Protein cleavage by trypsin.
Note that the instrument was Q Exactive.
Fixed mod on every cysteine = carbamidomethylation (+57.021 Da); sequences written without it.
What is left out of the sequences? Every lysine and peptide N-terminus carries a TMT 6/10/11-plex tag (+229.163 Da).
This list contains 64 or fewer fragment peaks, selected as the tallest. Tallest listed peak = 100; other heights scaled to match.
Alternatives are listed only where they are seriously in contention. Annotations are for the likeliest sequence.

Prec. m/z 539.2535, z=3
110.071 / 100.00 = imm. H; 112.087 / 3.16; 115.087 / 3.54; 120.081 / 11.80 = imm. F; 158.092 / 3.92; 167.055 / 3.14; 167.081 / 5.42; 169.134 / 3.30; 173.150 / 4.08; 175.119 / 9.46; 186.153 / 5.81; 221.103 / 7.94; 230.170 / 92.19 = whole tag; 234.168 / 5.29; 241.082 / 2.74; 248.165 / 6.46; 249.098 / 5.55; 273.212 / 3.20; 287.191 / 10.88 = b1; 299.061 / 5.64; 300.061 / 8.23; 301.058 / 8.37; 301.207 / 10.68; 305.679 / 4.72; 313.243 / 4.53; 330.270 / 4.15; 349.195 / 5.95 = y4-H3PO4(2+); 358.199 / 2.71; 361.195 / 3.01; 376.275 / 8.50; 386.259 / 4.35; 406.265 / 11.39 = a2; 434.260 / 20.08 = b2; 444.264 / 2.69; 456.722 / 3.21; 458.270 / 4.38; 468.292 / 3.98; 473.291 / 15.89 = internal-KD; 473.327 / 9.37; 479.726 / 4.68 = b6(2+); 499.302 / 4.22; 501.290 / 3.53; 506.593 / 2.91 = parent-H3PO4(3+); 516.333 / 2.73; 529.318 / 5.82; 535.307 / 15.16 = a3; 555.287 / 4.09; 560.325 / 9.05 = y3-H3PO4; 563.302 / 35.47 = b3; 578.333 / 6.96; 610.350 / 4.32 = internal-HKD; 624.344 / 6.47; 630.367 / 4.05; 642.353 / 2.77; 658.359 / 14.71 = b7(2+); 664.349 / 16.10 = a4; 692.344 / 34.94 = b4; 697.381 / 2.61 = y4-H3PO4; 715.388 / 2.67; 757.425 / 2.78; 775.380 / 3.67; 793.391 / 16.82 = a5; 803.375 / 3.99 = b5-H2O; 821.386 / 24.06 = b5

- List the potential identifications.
  GFEEEHKDS(ph) 99%